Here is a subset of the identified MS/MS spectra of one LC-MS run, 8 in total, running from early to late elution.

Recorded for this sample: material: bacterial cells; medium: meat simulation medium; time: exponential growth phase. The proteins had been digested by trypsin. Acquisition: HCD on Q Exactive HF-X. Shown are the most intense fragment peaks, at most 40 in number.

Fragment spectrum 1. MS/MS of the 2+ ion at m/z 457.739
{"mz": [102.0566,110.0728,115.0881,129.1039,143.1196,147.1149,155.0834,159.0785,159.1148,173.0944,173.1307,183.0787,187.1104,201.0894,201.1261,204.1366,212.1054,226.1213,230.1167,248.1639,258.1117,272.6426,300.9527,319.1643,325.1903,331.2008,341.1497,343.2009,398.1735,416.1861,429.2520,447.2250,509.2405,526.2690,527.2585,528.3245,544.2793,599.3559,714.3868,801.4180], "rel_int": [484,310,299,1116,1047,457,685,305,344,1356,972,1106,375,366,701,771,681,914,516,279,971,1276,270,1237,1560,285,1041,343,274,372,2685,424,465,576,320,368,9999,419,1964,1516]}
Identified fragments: 147.1149: y1 +K, 204.1366: y2 +G, 319.1643: y3 +D, 447.2250: y4 +Q, 544.2793: y5 +P, 272.6426: y5^2, 714.3868: y7 +GL, 201.0894: b2 +EA, 258.1117: b3 +G, 129.1039: y1-H2O, 187.1104: y2-NH3, 526.2690: y5-H2O, 183.0787: b2-H2O, 102.0566: a1, 173.0944: a2, 230.1167: a3, 226.1213: int PQ, 341.1497: int PQD, 398.1735: int PQDG
Sequence: EAGLPQDGK
Probability: 0.99
Calculated mass: 913.4505 Da | Precursor neutral mass: 913.463 Da

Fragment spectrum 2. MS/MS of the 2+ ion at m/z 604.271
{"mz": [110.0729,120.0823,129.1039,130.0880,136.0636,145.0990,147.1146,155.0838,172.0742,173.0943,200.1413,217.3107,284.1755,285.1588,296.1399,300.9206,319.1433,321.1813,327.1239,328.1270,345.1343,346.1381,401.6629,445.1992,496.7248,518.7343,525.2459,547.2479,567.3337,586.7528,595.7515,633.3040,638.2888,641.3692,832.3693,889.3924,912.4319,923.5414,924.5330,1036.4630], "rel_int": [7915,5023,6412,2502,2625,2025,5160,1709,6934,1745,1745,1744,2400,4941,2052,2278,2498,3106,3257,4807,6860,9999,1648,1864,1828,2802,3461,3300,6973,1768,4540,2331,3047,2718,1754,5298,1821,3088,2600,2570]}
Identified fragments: 147.1146: y1 +K, 321.1813: y3 +SS, 638.2888: y6 +AMD, 832.3693: y8 +GH, 889.3924: y9 +G, 445.1992: y9^2, 1036.4630: y10 +F, 518.7343: y10^2, 547.2479: y11^2 +G, 172.0742: b2 +NG, 319.1433: b3 +F, 129.1039: y1-H2O, 130.0880: y1-NH3, 595.7515: precursor-NH3^2, 110.0729: imm. H, 120.0823: imm. F
Sequence: NGFGGHAMDSSK
Probability: 0.99
Calculated mass: 1206.5088 Da | Organism: Leuconostoc gelidum | Precursor neutral mass: 1206.527 Da

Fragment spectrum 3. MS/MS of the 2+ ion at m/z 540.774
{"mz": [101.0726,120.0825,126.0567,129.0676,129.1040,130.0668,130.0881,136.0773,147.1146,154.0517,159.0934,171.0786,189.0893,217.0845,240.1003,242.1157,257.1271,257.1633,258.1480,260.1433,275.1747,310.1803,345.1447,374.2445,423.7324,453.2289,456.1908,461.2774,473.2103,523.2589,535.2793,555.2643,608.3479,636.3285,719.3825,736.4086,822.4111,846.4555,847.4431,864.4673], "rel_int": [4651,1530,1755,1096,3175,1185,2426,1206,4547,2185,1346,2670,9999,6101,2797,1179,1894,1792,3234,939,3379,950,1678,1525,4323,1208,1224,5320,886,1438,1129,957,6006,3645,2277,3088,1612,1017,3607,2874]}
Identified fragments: 147.1146: y1 +K, 275.1747: y2 +Q, 374.2445: y3 +V, 461.2774: y4 +S, 608.3479: y5 +F, 736.4086: y6 +Q, 864.4673: y7 +Q, 217.0845: b2 +SE, 345.1447: b3 +Q, 129.1040: y1-H2O, 130.0881: y1-NH3, 257.1633: y2-H2O, 258.1480: y2-NH3, 719.3825: y6-NH3, 846.4555: y7-H2O, 847.4431: y7-NH3, 423.7324: y7-H2O^2, 189.0893: a2, 257.1271: int QQ, 101.0726: imm. Q, 120.0825: imm. F
Sequence: SEQQFSVQK
Probability: 0.90
Calculated mass: 1079.5247 Da | Precursor neutral mass: 1079.533 Da

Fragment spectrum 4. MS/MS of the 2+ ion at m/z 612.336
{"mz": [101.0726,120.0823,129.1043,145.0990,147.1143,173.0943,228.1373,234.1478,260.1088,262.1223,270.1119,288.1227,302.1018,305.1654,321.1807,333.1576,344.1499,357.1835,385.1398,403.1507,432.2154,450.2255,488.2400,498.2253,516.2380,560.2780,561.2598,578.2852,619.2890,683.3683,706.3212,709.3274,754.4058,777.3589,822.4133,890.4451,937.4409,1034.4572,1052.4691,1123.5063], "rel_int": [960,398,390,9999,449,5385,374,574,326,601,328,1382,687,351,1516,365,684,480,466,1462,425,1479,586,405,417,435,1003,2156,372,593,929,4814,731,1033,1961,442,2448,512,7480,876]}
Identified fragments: 683.3683: y7, 754.4058: y8 +A, 228.1373: b2 +LN, 357.1835: b3 +E, 305.1654: y6-NH3^2
Sequence: LNELAGSHGIGR
Probability: 0.90
Calculated mass: 1222.6418 Da | Organism: Leuconostoc gasicomitatum | Precursor neutral mass: 1222.657 Da
Further peaks fit a co-eluting peptide: TADDLMQESSK [z=2] - 147.1143: y1, 173.0943: b2, 234.1478: y2, 288.1227: b3, 321.1807: y3, 403.1507: b4, 450.2255: y4, 516.2380: b5, 578.2852: y5, 709.3274: y6, 822.4133: y7, 937.4409: y8, 1052.4691: y9, 1123.5063: y10

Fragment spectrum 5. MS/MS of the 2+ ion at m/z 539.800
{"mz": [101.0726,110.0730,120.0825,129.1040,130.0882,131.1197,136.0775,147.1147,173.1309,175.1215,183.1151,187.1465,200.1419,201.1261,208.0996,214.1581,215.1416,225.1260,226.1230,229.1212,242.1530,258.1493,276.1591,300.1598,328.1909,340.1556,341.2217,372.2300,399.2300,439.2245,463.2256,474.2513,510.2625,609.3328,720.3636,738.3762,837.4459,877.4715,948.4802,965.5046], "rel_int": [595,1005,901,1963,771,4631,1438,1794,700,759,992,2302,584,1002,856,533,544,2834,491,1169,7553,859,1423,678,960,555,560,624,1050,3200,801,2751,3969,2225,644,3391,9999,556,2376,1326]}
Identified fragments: 147.1147: y1 +K, 276.1591: y2 +E, 439.2245: y3 +Y, 510.2625: y4 +A, 609.3328: y5 +V, 738.3762: y6 +E, 837.4459: y7 +V, 965.5046: y8 +Q, 242.1530: b2 +IQ, 341.2217: b3 +V, 129.1040: y1-H2O, 130.0882: y1-NH3, 258.1493: y2-H2O, 720.3636: y6-H2O, 948.4802: y8-NH3, 474.2513: y8-H2O^2, 225.1260: b2-NH3, 214.1581: a2, 201.1261: int VE-CO, 229.1212: int VE, 300.1598: int EVA, 328.1909: int VEV, 399.2300: int VEVA, 463.2256: int EVAY, 101.0726: imm. Q, 136.0775: imm. Y
Sequence: IQVEVAYEK
Probability: 0.99
Calculated mass: 1077.5706 Da | Precursor neutral mass: 1077.585 Da

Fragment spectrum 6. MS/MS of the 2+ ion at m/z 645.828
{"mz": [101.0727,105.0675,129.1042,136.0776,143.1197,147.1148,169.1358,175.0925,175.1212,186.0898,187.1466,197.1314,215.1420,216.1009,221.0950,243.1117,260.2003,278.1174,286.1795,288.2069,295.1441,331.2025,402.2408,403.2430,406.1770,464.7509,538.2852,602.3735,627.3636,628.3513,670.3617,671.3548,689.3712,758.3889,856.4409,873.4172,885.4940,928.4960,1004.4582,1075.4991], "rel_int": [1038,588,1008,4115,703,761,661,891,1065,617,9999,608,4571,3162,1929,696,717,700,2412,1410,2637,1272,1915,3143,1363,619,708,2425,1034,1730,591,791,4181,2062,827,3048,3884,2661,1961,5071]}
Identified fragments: 175.1212: y1 +R, 288.2069: y2 +I, 928.4960: y8, 464.7509: y8^2, 538.2852: y9^2 +F, 216.1009: b2 +SQ, 101.0727: imm. Q
Sequence: SQFPNQVSDIR
Probability: 0.90
Calculated mass: 1289.6364 Da | Precursor neutral mass: 1289.641 Da

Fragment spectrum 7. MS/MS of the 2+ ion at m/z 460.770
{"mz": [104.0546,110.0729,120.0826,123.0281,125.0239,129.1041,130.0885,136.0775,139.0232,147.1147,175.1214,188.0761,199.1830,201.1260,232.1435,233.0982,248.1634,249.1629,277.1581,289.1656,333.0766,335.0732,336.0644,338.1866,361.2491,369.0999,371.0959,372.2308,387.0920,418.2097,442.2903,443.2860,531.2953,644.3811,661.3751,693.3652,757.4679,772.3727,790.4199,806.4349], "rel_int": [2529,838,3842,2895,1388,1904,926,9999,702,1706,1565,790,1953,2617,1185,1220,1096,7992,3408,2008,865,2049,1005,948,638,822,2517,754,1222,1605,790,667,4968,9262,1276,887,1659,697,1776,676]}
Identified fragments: 175.1214: y1 +R, 289.1656: y2 +N, 418.2097: y3 +E, 531.2953: y4 +L, 644.3811: y5 +I, 757.4679: y6 +L, 277.1581: b2 +YL, 372.2308: b3-H2O, 249.1629: a2, 136.0775: imm. Y
Sequence: YLILENR
Probability: 0.99
Calculated mass: 919.5127 Da | Organism: Leuconostoc gasicomitatum | Precursor neutral mass: 919.525 Da

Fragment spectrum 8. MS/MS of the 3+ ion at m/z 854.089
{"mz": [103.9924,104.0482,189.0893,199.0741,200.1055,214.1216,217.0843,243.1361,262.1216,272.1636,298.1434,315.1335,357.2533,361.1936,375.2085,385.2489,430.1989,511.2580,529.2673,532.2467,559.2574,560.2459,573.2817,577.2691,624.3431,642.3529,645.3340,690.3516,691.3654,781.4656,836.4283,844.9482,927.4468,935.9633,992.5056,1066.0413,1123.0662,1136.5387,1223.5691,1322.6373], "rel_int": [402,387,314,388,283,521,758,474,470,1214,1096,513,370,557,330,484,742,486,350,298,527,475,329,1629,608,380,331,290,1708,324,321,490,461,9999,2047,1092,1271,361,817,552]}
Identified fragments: 781.4656: y7, 691.3654: y12^2, 935.9633: y16^2, 992.5056: y17^2 +I, 1066.0413: y18^2 +F, 1123.0662: y19^2 +N, 217.0843: b2 +DT, 430.1989: b4 +VN, 577.2691: b5 +F, 690.3516: b6 +I, 927.4468: y16-NH3^2, 199.0741: b2-H2O, 298.1434: b3-H2O, 559.2574: b5-H2O, 560.2459: b5-NH3, 189.0893: a2, 214.1216: int VN, 262.1216: int NF, 361.1936: int VNF, 375.2085: int NFI
Sequence: DTVNFIPNYDGEEREPEVLPAR
Probability: 0.90
Calculated mass: 2559.2241 Da | Precursor neutral mass: 2559.245 Da
Further peaks fit a co-eluting peptide: TGLIVSGDQFVQDEAK [z=2] - 272.1636: b3, 385.2489: b4, 836.4283: y7, 1136.5387: y10, 1223.5691: y11, 1322.6373: y12